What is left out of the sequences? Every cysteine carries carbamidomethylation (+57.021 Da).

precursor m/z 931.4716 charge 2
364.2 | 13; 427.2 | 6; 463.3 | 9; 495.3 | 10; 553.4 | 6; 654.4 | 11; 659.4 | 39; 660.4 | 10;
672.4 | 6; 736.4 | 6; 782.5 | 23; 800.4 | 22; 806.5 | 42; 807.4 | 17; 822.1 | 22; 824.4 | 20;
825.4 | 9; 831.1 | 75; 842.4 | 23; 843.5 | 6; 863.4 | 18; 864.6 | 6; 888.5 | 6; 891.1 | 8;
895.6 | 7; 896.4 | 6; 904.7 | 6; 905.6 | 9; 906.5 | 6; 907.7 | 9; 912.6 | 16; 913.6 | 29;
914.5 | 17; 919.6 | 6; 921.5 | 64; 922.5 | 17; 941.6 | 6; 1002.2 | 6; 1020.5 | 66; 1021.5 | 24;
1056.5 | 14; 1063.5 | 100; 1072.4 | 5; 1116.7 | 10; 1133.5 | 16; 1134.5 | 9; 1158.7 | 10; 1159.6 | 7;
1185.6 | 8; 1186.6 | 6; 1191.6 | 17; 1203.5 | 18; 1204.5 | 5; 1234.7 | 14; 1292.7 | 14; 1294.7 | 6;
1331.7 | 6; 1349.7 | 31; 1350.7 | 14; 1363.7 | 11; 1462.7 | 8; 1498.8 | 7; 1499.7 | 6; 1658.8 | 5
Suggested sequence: SNPTIDTLVDFPVVCGK [0.99]
PTMs: only the fixed ones | Elemental formula: C82H132N20O27S | Matched intensity: 60% | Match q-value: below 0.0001
Identified fragments: 364.2: y3, 463.3: y4, 495.3: b5-H2O, 659.4: y6, 660.4: y6 13C, 782.5: y14(2+), 806.5: y7, 807.4: y7 13C, 822.1: y15-H2O(2+), 824.4: b8-H2O, 831.1: y15(2+), 842.4: b8, 843.5: b8 13C, 921.5: y8, 941.6: b9, 1020.5: y9, 1021.5: y9 13C, 1056.5: b10, 1133.5: y10, 1134.5: y10 13C, 1185.6: b11-H2O, 1203.5: b11, 1204.5: b11 13C, 1234.7: y11, 1331.7: y12-H2O, 1349.7: y12, 1350.7: y12 13C, 1462.7: y13, 1498.8: b14, 1499.7: b14 13C, 1658.8: b15

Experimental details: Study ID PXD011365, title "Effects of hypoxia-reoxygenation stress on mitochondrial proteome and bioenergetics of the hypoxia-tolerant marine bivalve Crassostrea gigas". The origin of the sample is Magallana gigas. The sample: material: gill mitochondria; extract: phosphoprotein-enriched mitochondrial proteins. The sample was digested using trypsin. Fragments were measured at unit resolution, so match them within 0.5 m/z.